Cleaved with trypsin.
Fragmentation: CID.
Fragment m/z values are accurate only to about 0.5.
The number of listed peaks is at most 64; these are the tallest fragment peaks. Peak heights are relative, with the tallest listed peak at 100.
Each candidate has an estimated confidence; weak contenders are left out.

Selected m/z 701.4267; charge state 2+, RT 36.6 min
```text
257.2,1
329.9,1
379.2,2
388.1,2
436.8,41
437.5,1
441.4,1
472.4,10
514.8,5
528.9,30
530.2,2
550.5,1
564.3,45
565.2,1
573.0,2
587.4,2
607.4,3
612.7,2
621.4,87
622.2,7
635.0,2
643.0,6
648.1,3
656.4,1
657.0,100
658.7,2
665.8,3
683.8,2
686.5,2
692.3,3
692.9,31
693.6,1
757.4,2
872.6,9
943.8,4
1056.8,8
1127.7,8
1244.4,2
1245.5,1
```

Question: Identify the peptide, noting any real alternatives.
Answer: (tmt)-K(tmt)VADALANAA
ID confidence: 0.99

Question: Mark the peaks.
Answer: 472.4 b5^2+; 528.9 b6^2+; 564.3 b7^2+; 587.4 b1; 621.4 b8^2+; 657.0 b9^2+; 686.5 b2; 757.4 b3; 872.6 b4; 943.8 b5; 1056.8 b6; 1127.7 b7

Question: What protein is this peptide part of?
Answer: Alpha globin 1 (Hba-a1, Q91VB8, Mus musculus), residues 62 to 71 (not unique: other genes encoding it, 5).

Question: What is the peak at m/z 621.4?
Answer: The annotation at m/z 621.4 is b8^2+, which stands for the first 8 residues (KVADALAN), charge 2+.